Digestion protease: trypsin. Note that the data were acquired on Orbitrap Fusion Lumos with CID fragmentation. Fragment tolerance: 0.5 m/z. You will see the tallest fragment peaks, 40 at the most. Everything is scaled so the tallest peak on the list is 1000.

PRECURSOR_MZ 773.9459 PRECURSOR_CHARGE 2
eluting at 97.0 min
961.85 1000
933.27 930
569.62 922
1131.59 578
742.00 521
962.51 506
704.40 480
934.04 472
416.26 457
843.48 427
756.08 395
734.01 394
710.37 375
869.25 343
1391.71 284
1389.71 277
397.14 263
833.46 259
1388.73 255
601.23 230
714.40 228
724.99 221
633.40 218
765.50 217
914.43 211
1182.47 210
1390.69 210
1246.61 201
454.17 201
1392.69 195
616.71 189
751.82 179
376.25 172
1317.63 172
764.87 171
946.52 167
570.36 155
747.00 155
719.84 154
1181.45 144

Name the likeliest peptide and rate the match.
[TMT6plex]-ADANLEAGSLK[TMT6plex] (0.99)

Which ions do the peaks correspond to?
1131.59	y9
704.40	y5
416.26	b2
843.48	b6
833.46	y6
601.23	b4
714.40	b5
633.40	y4
914.43	b7
1246.61	y10
376.25	y1
764.87	precursor-H2O++
946.52	y7